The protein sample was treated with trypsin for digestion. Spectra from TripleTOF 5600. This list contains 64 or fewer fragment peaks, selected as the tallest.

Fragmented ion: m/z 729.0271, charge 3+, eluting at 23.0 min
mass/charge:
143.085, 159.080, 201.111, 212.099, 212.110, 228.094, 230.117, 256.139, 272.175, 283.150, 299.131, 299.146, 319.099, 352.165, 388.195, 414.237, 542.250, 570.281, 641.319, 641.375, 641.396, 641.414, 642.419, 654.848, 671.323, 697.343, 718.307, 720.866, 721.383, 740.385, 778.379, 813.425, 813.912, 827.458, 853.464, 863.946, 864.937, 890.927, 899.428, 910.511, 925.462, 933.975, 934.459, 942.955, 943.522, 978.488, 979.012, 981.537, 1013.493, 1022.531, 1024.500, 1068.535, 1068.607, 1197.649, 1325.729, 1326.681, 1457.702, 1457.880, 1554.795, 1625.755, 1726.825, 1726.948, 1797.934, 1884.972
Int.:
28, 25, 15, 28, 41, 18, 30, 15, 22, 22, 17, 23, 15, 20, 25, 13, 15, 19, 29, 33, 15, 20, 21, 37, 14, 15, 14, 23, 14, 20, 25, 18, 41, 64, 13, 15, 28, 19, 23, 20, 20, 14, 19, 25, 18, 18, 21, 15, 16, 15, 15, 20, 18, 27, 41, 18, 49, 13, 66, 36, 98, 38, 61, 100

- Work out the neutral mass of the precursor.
  Taking the proton mass 1.00728 off the m/z and then multiplying by 3 gives 2184.059 Da.

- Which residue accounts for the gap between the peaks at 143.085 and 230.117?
  The spacing of 87.032 matches serine (S), whose residue mass is 87.032.

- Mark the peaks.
  272.175 -> y2+ +PR, 641.375 -> y6+, 827.458 -> y8+ +AD, 414.237 -> y8++, 1197.649 -> y12+, 1325.729 -> y13+ +Q, 720.866 -> y14++ +D, 1554.795 -> y15+ +N, 1625.755 -> y16+ +A, 813.425 -> y16++, 1726.825 -> y17+ +T, 863.946 -> y17++, 1797.934 -> y18+ +A, 899.428 -> y18++, 1884.972 -> y19+ +S, 942.955 -> y19++, 978.488 -> y20++ +A, 143.085 -> b2+ +AA, 230.117 -> b3+ +S, 388.195 -> b5+ +AS, 925.462 -> y9-NH3+, 1024.500 -> y10-NH3+, 654.848 -> y13-NH3++, 890.927 -> y18-NH3++, 933.975 -> y19-H2O++, 934.459 -> y19-NH3++, 1013.493 -> y21-NH3++, 212.099 -> b3-H2O+, 283.150 -> b4-H2O+, 542.250 -> b7-H2O+, 159.080 -> internal AS

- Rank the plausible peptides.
  AASASATANDQGVVDADAAARPR, firm, 99%

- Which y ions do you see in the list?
  y2, y6, y8, y12, y13, y14, y15, y16, y17, y18, y19 and y20.